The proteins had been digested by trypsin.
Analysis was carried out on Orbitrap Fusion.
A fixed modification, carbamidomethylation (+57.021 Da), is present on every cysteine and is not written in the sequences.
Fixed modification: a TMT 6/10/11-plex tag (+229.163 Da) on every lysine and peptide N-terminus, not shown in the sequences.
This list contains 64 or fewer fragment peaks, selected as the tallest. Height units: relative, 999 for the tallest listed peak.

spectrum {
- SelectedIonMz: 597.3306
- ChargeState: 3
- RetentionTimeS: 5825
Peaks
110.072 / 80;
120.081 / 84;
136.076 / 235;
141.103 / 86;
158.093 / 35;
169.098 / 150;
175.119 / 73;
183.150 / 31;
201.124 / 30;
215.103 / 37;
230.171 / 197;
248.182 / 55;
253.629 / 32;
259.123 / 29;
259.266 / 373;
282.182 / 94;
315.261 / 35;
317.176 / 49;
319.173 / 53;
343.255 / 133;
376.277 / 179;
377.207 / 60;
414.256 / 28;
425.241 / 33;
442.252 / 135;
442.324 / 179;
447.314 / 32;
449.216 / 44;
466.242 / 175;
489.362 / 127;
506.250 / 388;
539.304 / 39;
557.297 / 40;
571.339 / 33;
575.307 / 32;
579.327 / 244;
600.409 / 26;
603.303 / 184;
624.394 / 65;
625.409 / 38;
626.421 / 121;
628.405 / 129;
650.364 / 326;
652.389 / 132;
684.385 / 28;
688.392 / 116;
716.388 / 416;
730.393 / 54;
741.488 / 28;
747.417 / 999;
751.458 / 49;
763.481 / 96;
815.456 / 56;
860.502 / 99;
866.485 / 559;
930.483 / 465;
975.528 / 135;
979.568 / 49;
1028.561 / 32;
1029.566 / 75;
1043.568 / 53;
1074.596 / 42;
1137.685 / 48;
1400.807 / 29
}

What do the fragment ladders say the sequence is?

The precursor, m/z 597.3306 with charge state 3+, has neutral mass 1788.970 Da.

Series: y; read from: C-terminus; start: water plus a proton (19.018):
y1 175.119: +156.101 = R
y3 319.173: +144.054 = a gap that could be G + S
y4 466.242: +147.069 = F
y5 579.327: +113.085 = L/I
y6 650.364: +71.037 = A
y7 747.417: +97.053 = P
y8 860.502: +113.085 = L/I
y9 975.528: +115.026 = D
y10 1074.596: +99.068 = V
Last y -> MH+ (whole peptide): 715.38 = a stretch of undetermined residues

b ladder (N-terminus first), start = proton (1.007):
b1 377.207: +376.200 = M(+15.99) with the terminal +229.16
b2 506.250: +129.043 = E
b3 603.303: +97.053 = P
b4 716.388: +113.085 = L/I
b5 815.456: +99.068 = V
b6 930.483: +115.027 = D
b7 1043.568: +113.085 = L/I

Putting the steps together: M[Oxidation]EPLVDLPALF(144.054 Da)R. This is not a full sequence. L is written for L/I.

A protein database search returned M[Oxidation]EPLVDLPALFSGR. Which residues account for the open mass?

- SG: calculated 144.053, observed 144.054
The whole peptide comes to 1788.965 Da, against 1788.970 measured.

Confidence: 0.99
Annotation:
747.417  y7
866.485  b6-CH4SO
930.483  b6
716.388  b4
506.250  b2
650.364  y6
579.327  y5
230.171  tag ion
603.303  b3
466.242  y4
169.098  int PA
442.252  b2-CH4SO
975.528  y9
652.389  b4-CH4SO
688.392  a4
860.502  y8
282.182  int LPA
141.103  int PA-CO
120.081  imm(F)
175.119  y1
377.207  b1
815.456  b5
730.393  y7-NH3
319.173  y3
1043.568  b7
751.458  b5-CH4SO
979.568  b7-CH4SO
317.176  y6-NH3^2
449.216  y4-NH3
1074.596  y10
539.304  b3-CH4SO
215.103  int VD
158.093  y1-NH3
425.241  int PLVD
575.307  a3